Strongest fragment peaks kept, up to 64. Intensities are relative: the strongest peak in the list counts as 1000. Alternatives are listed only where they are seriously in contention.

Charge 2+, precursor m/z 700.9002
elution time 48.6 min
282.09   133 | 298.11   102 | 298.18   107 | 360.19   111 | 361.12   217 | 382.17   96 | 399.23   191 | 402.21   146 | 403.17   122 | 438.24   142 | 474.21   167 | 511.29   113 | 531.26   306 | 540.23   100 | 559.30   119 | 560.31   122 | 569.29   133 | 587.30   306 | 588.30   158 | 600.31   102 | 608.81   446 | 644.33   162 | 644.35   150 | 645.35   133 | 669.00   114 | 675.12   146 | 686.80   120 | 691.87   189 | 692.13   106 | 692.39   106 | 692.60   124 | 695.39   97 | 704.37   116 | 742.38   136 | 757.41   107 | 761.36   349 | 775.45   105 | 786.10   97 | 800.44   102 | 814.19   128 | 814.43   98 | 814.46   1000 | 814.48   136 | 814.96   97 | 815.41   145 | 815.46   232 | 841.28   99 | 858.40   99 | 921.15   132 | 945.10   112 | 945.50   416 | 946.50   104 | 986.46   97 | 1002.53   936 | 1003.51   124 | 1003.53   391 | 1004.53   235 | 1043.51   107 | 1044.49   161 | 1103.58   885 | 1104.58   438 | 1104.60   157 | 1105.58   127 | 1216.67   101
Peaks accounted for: 298.18: b(3), 399.23: b(4), 402.21: y(3), 438.24: b(5)-H2O, 531.26: y(4), 559.30: a(6), 569.29: b(6)-H2O, 587.30: b(6), 588.30: b(6) 13C, 608.81: y(11)²⁺, 644.33: y(5), 691.87: prec-H2O²⁺, 757.41: b(8), 814.46: y(7), 945.50: y(8), 946.50: y(8) 13C, 1002.53: y(9), 1003.51: y(9) 13C, 1103.58: y(10), 1104.58: y(10) 13C, 1216.67: y(11)
Interpretation: LALTGMLGLEVQR - high
Mods: none
Elemental formula: C61H109N17O18S
Calculated mass: 1399.7857 Da
Precursor error: +0.1 ppm
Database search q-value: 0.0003
Observed mass: 1399.786 Da
Residues whose order the peaks leave open: L1-A2, L7-G8, V11-R13

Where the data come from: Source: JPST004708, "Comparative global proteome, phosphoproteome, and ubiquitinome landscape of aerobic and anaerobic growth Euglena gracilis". Species sampled: Euglena gracilis. The protease here was trypsin. Fragment masses are of low resolution, good to about 0.5 m/z.